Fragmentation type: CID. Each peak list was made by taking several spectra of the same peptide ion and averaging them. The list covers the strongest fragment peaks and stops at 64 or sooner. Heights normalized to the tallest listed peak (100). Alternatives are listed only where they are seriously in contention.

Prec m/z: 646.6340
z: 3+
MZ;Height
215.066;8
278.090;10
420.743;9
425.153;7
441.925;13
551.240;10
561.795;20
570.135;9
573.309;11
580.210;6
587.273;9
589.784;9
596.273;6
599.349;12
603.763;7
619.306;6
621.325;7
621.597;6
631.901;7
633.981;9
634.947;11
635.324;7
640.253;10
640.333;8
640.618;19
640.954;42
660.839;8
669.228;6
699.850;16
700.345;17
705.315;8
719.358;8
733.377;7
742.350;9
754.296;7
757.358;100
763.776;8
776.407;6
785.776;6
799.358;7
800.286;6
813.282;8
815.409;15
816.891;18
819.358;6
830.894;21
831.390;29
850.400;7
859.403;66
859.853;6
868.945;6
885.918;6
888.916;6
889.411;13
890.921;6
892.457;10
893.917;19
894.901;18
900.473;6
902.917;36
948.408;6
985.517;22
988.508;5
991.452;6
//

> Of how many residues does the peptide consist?
Number of residues: 17.

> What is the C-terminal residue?
D, aspartate.

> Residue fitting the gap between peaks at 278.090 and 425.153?
The residue matching the gap of 147.063 is phenylalanine (F), residue mass 147.068.

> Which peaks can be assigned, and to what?
278.090 y3, 425.153 y4, 669.228 y6, 599.349 b5, 815.409 b7, 985.517 b9, 561.795 b10^2+, 635.324 b11^2+, 699.850 b12^2+, 757.358 b13^2+, 830.894 b14^2+, 859.403 b15^2+, 902.917 b16^2+, 850.400 b15-H2O^2+, 893.917 b16-H2O^2+, 640.618 parent-H2O^3+, 640.954 parent-NH3^3+, 700.345 b12^2+ 13C, 831.390 b14^2+ 13C

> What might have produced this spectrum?
RLDTISEGIHFEDFGSD
ID confidence: high, 99%

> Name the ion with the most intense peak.
Ion b13^2+ is the peak at m/z 757.358: the first 13 residues (RLDTISEGIHFED), charge 2+.

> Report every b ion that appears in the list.
b5, b7, b9, b10, b11, b12, b13, b14, b15 and b16.

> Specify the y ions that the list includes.
y3, y4 and y6.